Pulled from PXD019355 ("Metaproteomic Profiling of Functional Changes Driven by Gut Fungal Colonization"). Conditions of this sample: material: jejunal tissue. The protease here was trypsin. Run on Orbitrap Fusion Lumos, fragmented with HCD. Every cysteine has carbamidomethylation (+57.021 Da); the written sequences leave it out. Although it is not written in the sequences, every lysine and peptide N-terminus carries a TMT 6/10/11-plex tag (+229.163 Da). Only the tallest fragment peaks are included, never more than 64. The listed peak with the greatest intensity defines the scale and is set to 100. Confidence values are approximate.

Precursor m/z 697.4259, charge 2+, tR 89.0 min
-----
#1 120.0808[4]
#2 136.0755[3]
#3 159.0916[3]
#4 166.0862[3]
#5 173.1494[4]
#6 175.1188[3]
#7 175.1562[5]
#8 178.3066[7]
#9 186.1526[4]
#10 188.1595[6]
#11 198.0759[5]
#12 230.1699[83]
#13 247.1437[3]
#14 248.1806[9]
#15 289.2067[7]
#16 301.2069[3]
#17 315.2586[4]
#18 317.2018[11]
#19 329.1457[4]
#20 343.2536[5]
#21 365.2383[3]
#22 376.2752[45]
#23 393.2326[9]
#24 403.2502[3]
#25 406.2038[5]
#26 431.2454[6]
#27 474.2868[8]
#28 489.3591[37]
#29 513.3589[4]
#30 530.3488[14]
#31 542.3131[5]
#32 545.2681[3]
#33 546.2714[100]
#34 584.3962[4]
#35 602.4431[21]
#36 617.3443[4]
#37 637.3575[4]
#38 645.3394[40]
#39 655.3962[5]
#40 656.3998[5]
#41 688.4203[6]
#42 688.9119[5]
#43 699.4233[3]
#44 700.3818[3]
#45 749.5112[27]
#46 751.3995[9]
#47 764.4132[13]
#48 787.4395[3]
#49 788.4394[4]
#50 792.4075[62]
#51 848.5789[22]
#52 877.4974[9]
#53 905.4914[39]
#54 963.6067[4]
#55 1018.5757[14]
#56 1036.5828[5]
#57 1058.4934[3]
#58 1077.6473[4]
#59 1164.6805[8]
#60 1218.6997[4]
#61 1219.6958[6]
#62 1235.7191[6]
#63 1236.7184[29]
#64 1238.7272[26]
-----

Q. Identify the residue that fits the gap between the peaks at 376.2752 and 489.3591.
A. Spacing 113.0839 -> leucine or isoleucine (L/I), residue mass 113.0841.

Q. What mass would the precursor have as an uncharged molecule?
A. Taking the proton mass 1.00728 off the m/z and then multiplying by 2 gives 1392.837 Da.

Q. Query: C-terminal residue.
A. Lysine, K.

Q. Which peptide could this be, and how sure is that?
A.
1. SNDVFILK: 99%

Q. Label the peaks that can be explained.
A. 120.0808 imm F | 230.1699 cleaved tag | 247.1437 int(VF) | 289.2067 a1 | 317.2018 b1 | 329.1457 int(NDV) | 376.2752 y1 | 403.2502 a2 | 431.2454 b2 | 489.3591 y2 | 546.2714 b3 | 602.4431 y3 | 617.3443 a4 | 645.3394 b4 | 688.4203 p-H2O^2 | 688.9119 p-NH3^2 | 749.5112 y4 | 764.4132 a5 | 792.4075 b5 | 848.5789 y5 | 877.4974 a6 | 905.4914 b6 | 963.6067 y6 | 1018.5757 b7 | 1077.6473 y7

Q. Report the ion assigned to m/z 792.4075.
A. m/z 792.4075, ion b5, the first 5 residues (SNDVF), charge 1+.

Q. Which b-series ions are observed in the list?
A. b1, b2, b3, b4, b5, b6 and b7.

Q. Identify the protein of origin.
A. Villin-1 (Vil1, Q62468), residues 542 to 549.

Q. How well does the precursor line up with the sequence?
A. Since the calculated m/z is 697.4264, the error works out to -0.7 ppm.